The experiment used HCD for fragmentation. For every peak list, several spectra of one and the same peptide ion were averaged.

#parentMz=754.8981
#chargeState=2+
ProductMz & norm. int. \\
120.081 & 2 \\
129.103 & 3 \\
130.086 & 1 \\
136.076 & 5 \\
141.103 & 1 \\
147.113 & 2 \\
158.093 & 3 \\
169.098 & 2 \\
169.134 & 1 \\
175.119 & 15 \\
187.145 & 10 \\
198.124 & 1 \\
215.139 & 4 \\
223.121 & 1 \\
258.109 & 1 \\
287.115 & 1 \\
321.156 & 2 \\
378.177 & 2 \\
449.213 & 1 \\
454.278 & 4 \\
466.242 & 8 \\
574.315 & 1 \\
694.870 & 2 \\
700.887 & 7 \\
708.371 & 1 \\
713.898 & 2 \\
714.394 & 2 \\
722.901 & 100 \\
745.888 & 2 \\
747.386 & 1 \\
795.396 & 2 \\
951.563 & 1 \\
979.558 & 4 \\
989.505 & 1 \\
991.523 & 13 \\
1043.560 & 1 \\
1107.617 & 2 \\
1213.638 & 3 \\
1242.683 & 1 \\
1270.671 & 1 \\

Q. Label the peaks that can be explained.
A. 175.119 [y1], 466.242 [y4], 708.371 [y6], 795.396 [y7], 991.523 [y9], 574.315 [y10(2+)], 215.139 [b2], 714.394 [b6], 1043.560 [b9], 158.093 [y1-NH3], 321.156 [y2-NH3], 378.177 [y3-NH3], 449.213 [y4-NH3], 454.278 [b4-CH4SO], 979.558 [b9-CH4SO], 1107.617 [b11-CH4SO], 1270.671 [b12-CH4SO], 187.145 [a2], 722.901 [precursor-CH4SO(2+)], 745.888 [precursor-H2O(2+)], 258.109 [EAG internal], 136.076 [Y immonium]

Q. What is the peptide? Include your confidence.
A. TIM(ox)RPVSIEAGYR - high

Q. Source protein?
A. Outer membrane protein YfaZ (yfaZ, P76471), residues 141 to 153.

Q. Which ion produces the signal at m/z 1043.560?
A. Ion: b9. m/z: 1043.560. Corresponds to the first 9 residues (TIMRPVSIE), charge 1+.